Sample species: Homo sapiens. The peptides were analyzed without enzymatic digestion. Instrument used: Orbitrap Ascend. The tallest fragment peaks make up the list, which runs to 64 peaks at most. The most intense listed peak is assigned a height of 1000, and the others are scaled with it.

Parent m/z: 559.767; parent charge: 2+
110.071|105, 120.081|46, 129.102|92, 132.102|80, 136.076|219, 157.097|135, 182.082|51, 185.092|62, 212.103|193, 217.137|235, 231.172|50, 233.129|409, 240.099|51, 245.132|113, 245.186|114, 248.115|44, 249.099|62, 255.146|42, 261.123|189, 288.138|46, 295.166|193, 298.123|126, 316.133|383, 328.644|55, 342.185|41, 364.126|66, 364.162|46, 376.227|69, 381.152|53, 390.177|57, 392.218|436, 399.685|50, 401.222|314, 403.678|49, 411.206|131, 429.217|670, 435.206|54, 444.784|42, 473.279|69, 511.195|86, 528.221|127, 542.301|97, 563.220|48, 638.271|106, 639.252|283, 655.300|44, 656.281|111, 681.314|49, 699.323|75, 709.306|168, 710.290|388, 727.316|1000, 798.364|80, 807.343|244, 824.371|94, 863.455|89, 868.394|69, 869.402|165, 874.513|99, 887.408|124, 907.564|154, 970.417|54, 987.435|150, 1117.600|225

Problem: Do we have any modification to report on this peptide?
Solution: Negative.

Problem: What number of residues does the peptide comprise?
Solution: Number of residues: 9.

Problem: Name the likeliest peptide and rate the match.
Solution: QHDFQAPYL
ID confidence: very high, 99%

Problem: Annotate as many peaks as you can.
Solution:
m/z 132.102: y1
m/z 295.166: y2
m/z 392.218: y3
m/z 381.152: b3
m/z 528.221: b4
m/z 656.281: b5
m/z 328.644: b5²⁺
m/z 727.316: b6
m/z 364.162: b6²⁺
m/z 824.371: b7
m/z 987.435: b8
m/z 248.115: b2-H2O
m/z 249.099: b2-NH3
m/z 364.126: b3-NH3
m/z 511.195: b4-NH3
m/z 638.271: b5-H2O
m/z 639.252: b5-NH3
m/z 709.306: b6-H2O
m/z 710.290: b6-NH3
m/z 807.343: b7-NH3
m/z 699.323: a6
m/z 233.129: internal PY-CO
m/z 261.123: internal PY
m/z 110.071: imm(H)
m/z 120.081: imm(F)
m/z 136.076: imm(Y)

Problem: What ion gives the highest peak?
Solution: Peak m/z 727.316 -> b6: the first 6 residues (QHDFQA), charge 1+.